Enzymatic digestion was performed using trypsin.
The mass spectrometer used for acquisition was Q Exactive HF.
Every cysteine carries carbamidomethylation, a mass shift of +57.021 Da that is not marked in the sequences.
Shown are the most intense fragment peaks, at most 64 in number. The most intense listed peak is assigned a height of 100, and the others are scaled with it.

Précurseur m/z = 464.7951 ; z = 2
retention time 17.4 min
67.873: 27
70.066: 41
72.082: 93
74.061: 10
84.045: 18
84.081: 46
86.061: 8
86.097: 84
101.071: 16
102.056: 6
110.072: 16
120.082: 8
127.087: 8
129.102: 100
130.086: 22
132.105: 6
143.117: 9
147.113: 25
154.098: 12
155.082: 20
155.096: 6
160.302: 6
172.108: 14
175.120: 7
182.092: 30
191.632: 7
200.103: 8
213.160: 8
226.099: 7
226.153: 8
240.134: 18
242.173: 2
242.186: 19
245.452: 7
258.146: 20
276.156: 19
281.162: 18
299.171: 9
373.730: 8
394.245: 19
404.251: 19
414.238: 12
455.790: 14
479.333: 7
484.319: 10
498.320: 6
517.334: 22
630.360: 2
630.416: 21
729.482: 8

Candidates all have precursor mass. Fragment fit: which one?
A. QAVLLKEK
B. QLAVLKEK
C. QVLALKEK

A, i.e. QAVLLKEK. Count of matched b and y ions: 8 for A, 4 for B and 4 for C.

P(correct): 99%
Explained peaks:
129.102 → y1-18
72.082 → imm(V)
86.097 → imm(L/I)
84.081 → imm(K-17)
182.092 → b2-18
147.113 → y1
517.334 → y4
130.086 → y1-17
630.416 → y5
258.146 → y2-18
276.156 → y2
242.186 → internal-LK
404.251 → y3
394.245 → b4-18
84.045 → imm(E-18)
281.162 → b3-18
101.071 → a1
172.108 → a2
455.790 → p-18(2+)
299.171 → b3
200.103 → b2
729.482 → y6
213.160 → internal-VL
102.056 → imm(E)